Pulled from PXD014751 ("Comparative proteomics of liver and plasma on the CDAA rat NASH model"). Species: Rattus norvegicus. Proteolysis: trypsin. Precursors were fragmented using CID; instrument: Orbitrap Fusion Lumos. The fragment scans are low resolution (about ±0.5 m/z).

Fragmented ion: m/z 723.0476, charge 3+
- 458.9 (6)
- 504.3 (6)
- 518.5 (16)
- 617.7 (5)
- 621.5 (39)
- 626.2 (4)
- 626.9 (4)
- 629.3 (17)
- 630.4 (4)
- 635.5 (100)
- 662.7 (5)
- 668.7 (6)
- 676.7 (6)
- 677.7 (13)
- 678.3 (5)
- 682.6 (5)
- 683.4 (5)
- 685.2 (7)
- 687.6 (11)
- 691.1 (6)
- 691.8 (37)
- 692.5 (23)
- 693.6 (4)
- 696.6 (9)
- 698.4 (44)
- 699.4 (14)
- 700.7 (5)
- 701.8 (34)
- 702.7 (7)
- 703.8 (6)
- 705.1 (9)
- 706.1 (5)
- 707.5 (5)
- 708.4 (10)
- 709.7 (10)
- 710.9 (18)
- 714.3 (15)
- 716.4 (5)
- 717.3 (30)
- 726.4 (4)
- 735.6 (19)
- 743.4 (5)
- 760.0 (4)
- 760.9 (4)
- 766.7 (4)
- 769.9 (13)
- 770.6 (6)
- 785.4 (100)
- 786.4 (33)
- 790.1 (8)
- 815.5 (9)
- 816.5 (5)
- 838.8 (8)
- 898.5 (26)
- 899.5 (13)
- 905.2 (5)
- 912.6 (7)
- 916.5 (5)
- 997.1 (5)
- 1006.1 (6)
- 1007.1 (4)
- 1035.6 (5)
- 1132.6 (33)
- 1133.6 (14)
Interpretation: [TMT6plex]-NLGDSVTTDHISPAGNIAR [0.99]
PTMs: a TMT 6/10/11-plex tag on the N-terminus
Elemental formula: C88[13C]4H152N27[15N]O32
Calculated mass: 2166.1232 Da
Bonds covered: 10 of 18
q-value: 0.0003
Source protein: Cytoplasmic aconitate hydratase (Aco1, Q63270)
Location: 670-688
Neutral mass: 2166.121 Da
Residues whose order the peaks leave open: L2-D4, T8-D9, P13-A18
Assigned peaks: 635.5 (b10++), 785.4 (y8), 698.4 (y7), 691.8 (b11++), 1132.6 (b9), 786.4 (y8 isotope), 717.3 (prec-H2O+++), 898.5 (y9), 735.6 (b12++), 629.3 (b4), 518.5 (y10++), 1133.6 (b9 isotope), 769.9 (y15++), 815.5 (b6), 912.6 (y18++), 1035.6 (y10), 816.5 (b6 isotope), 916.5 (b7), 716.4 (b5), 997.1 (b18++), 630.4 (b4 isotope)